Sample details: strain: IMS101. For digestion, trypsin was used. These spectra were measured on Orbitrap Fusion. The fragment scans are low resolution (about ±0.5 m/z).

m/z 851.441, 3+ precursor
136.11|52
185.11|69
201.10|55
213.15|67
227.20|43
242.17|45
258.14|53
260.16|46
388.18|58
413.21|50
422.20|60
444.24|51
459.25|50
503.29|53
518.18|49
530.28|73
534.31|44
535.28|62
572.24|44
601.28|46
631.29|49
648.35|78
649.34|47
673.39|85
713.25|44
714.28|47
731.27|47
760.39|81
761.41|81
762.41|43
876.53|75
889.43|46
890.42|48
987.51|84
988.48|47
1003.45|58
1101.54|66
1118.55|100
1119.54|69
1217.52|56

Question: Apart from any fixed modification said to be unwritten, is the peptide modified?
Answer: No modifications to list.

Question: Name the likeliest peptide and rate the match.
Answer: NPPILILDEATSAVDNETEAAIQK [0.99]

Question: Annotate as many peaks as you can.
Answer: y(3) at 388.18 | y(4) at 459.25 | y(5) at 530.28 | y(7) at 760.39 | y(8) at 889.43 | y(9) at 1003.45 | y(10) at 1118.55 | y(11) at 1217.52 | b(4) at 422.20 | b(5) at 535.28 | b(6) at 648.35 | b(7) at 761.41 | b(8) at 876.53 | b(9)-H2O at 987.51 | b(7) M+1 at 762.41 | b(9)-H2O M+1 at 988.48 | y(10) M+1 at 1119.54

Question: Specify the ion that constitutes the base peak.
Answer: Peak m/z 1118.55 -> y(10): the last 10 residues (DNETEAAIQK), charge 1+.

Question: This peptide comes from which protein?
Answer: ABC transporter related (Tery_0828, Q117T2), residues 508 to 531.